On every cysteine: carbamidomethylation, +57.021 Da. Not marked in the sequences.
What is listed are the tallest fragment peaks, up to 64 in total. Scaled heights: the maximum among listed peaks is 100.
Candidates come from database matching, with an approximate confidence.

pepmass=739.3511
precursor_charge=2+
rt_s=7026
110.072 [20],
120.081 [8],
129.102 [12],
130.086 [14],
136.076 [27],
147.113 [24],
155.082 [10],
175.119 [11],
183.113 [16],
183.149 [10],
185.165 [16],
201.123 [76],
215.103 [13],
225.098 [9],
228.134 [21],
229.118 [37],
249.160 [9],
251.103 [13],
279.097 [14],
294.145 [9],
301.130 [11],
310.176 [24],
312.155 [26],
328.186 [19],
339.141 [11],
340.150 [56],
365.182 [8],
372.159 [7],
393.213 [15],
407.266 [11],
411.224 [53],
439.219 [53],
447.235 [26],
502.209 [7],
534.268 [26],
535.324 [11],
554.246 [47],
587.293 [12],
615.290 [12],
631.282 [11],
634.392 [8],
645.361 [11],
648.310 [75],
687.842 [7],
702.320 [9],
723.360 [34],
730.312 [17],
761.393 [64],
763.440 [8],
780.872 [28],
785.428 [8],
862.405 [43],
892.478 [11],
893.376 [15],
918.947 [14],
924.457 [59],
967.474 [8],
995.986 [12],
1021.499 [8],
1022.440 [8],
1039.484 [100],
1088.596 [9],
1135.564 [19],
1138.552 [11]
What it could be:
1. (pyro)-QDLVDYINSHYK [99%]
PTMs: cyclisation to pyroglutamate on the N-terminus | Chemical formula: C67H96N16O22 | Theoretical neutral mass: 1476.6885 Da | Matched intensity: 68% | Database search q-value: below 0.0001 | Order taken from the database: Q1-L3
Peak labels:
110.072,immonium H
129.102,y1-H2O
130.086,y1-NH3
136.076,immonium Y
147.113,y1
201.123,internal DL-CO
215.103,internal VD
225.098,internal SH
228.134,internal IN
229.118,internal DL
251.103,internal DY-CO
279.097,internal DY
301.130,internal HY
310.176,y2
312.155,a3
328.186,internal DLV
339.141,internal NSH
340.150,b3
411.224,a4
439.219,b4
447.235,y3
534.268,y4
554.246,b5
631.282,y5-NH3
648.310,y5
761.393,y6
924.457,y7
1039.484,y8
1138.552,y9

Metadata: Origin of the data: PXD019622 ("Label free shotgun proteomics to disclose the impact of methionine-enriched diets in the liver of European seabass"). Origin (species): Dicentrarchus labrax. The sample: material: liver; time: 85 days of feeding. Peptides were produced with trypsin as the protease. Source instrument: Q Exactive.